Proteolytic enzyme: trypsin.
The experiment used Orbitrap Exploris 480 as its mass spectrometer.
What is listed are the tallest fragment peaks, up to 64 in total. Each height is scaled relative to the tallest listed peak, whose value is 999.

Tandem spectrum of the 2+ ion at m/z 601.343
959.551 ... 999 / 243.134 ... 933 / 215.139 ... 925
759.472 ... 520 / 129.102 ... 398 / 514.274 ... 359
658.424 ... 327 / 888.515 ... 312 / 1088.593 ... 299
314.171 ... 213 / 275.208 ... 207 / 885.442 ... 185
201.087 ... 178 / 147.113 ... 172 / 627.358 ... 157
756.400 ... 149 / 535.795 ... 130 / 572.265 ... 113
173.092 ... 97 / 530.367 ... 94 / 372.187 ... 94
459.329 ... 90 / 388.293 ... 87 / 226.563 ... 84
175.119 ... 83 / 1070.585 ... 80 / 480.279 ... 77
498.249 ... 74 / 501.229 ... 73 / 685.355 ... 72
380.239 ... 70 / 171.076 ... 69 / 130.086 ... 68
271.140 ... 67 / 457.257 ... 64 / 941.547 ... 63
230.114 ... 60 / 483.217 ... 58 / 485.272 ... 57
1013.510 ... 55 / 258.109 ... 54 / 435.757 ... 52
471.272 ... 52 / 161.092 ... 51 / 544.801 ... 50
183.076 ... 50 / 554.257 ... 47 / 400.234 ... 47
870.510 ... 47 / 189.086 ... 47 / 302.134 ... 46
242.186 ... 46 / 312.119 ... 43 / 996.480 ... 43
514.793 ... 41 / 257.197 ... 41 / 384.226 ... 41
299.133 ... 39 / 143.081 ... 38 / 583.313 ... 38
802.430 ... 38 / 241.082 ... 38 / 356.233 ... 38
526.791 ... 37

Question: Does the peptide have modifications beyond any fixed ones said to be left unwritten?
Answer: No, nothing to report.

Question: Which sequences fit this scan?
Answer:
- IEAETGAAAIKK | 99%

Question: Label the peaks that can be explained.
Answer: {"147.113": "y1", "275.208": "y2", "388.293": "y3", "459.329": "y4", "530.367": "y5", "658.424": "y7", "759.472": "y8", "380.239": "y8²⁺", "888.515": "y9", "959.551": "y10", "480.279": "y10²⁺", "1088.593": "y11", "544.801": "y11²⁺", "243.134": "b2", "314.171": "b3", "129.102": "y1-H2O", "130.086": "y1-NH3", "257.197": "y2-H2O", "870.510": "y9-H2O", "435.757": "y9-H2O²⁺", "941.547": "y10-H2O", "471.272": "y10-H2O²⁺", "1070.585": "y11-H2O", "535.795": "y11-H2O²⁺", "215.139": "a2", "143.081": "internal AA", "173.092": "internal EA-CO", "183.076": "internal EA-H2O", "201.087": "internal EA", "230.114": "internal TGA", "242.186": "internal IK", "271.140": "internal GAAA", "302.134": "internal AET"}

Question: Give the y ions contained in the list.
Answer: y1, y2, y3, y4, y5, y7, y8, y9, y10 and y11.

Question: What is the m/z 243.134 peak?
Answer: Ion b2 is the peak at m/z 243.134: the first 2 residues (IE), charge 1+.